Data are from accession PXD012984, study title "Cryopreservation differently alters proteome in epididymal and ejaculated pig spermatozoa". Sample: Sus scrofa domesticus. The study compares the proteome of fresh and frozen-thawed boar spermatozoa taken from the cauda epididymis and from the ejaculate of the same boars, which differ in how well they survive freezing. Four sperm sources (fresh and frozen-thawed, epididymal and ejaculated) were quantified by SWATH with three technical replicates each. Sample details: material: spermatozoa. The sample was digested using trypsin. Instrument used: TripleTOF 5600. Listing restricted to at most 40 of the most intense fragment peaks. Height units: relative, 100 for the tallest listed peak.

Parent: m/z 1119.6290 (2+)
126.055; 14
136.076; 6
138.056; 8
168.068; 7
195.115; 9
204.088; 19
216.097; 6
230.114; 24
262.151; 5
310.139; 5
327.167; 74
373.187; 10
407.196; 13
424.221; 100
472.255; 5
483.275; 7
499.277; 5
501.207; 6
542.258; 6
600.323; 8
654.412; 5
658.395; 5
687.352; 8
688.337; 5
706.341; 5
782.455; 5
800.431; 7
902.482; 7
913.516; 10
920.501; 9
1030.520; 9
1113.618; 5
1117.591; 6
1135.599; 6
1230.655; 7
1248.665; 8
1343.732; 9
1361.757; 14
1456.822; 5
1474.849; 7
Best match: LTFSPFQVQSLLLVLQPPPN
P(correct): 90%
Formula: C107H168N24O28 | Theoretical neutral mass: 2237.2460 Da | Precursor error: -1.1 ppm | Cleavages seen: 8 of 19 | Observed mass: 2237.243 Da | Residues whose order the peaks leave open: L1-V8, Q9-S10, V14-Q16, P19-N20
Fragment assignments: 230.114 -> y2, 327.167 -> y3, 424.221 -> y4, 920.501 -> b8, 1135.599 -> b10, 1248.665 -> b11, 1361.757 -> b12, 1474.849 -> b13, 310.139 -> y3-NH3, 407.196 -> y4-NH3, 902.482 -> b8-H2O, 1030.520 -> b9-H2O, 1117.591 -> b10-H2O, 1230.655 -> b11-H2O, 1343.732 -> b12-H2O, 1456.822 -> b13-H2O, 195.115 -> int(PP), 373.187 -> int(PFQ), 687.352 -> int(PFQVQS)